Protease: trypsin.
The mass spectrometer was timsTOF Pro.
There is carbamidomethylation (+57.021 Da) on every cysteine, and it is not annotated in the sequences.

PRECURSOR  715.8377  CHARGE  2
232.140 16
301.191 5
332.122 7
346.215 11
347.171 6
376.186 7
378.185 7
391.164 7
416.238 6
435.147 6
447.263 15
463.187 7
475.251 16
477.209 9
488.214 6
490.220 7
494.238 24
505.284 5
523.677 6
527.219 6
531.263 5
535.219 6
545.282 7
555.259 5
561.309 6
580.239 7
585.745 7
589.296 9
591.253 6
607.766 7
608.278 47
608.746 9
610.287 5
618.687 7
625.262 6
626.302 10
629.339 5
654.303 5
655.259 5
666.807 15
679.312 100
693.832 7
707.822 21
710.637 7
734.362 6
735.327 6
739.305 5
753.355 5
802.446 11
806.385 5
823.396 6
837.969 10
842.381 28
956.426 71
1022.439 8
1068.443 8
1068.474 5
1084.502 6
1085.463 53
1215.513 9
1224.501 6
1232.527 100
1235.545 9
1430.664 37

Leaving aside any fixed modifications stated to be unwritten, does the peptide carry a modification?
No, none.

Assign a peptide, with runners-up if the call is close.
VVFENYANFDGR, probability 0.99

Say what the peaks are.
232.14 is y2; 347.17 is y3; 494.24 is y4; 608.28 is y5; 679.31 is y6; 842.38 is y7; 956.43 is y8; 1085.46 is y9; 1232.53 is y10; 346.22 is b3; 475.25 is b4; 589.30 is b5; 823.40 is b7; 1084.50 is b9; 477.21 is y4-NH3; 591.25 is y5-NH3; 1068.44 is y9-NH3; 1215.51 is y10-NH3; 607.77 is y10-H2O^2+; 734.36 is b6-H2O; 735.33 is b6-NH3; 806.39 is b7-NH3; 1430.66 is parent; 376.19 is int. VFE; 391.16 is int. FEN

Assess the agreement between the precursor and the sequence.
Using the theoretical m/z of 715.8386, one obtains an error of -1.2 ppm.

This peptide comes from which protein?
DUF805 domain-containing protein (Fjoh_0838, A5FLN8), residues 8 to 19.